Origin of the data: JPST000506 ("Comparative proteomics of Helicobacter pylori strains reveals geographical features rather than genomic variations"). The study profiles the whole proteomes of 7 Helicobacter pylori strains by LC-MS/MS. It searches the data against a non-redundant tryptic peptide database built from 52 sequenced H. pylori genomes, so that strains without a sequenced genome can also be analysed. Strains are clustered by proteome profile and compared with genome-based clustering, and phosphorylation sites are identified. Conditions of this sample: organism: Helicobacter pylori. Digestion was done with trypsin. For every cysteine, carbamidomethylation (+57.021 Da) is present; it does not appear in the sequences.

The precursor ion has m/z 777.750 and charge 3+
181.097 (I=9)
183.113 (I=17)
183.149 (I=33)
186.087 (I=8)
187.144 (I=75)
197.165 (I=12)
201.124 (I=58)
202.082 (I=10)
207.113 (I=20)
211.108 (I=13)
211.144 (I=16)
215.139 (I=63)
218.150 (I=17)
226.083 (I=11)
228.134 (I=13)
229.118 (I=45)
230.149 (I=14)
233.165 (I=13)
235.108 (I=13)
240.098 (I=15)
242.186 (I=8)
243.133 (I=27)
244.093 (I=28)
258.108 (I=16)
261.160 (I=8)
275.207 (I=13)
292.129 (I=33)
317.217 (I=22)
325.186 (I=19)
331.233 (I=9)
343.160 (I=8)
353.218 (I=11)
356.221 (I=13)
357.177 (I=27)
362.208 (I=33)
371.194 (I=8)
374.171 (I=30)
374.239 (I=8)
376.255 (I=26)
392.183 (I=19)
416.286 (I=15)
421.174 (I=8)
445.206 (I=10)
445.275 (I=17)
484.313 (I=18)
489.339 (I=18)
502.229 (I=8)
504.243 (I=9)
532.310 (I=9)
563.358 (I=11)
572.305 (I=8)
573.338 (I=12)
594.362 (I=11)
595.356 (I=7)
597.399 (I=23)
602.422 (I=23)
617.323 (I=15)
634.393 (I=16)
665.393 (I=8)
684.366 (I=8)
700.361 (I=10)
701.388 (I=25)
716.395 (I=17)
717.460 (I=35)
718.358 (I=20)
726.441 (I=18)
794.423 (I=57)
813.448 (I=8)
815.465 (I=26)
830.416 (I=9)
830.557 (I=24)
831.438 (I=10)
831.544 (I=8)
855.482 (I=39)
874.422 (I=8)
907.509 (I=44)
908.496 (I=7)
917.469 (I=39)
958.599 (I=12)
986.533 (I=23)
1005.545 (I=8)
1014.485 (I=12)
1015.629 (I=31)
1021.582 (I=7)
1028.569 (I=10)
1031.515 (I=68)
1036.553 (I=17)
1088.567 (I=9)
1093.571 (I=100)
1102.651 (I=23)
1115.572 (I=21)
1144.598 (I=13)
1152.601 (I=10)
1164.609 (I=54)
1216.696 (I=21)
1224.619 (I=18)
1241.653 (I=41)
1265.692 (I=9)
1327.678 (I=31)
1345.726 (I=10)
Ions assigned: y2 = 275.207, y3 = 376.255, y4 = 489.339, y5 = 602.422, y6 = 717.460, y8 = 958.599, y9 = 1015.629, y10 = 1102.651, y11 = 1216.696, y12 = 1345.726, b2 = 242.186, b4 = 484.313, b5 = 597.399, b6 = 726.441, b7 = 855.482, b8 = 986.533, b9 = 1115.572, y18-H2O++ = 1036.553, y19-NH3++ = 1093.571, b3-H2O = 353.218, int(LEI) = 356.221, int(QID) = 357.177
Candidate: KLEIIEEMENSGQIDLLTKK, fairly confident, 90%
Calculated mass: 2330.2403 Da
Matched intensity: 26%
Species: Helicobacter pylori
Further peaks fit a co-eluting peptide: EVYAGEICAFVGLK, 2+, precursor 778.39. Ions: b2 = 229.118, y3 = 317.217, b3 = 392.183, y4 = 416.286, y5 = 563.358, y6 = 634.393, y7 = 794.423, y8 = 907.509, y11 = 1164.609, y12 = 1327.678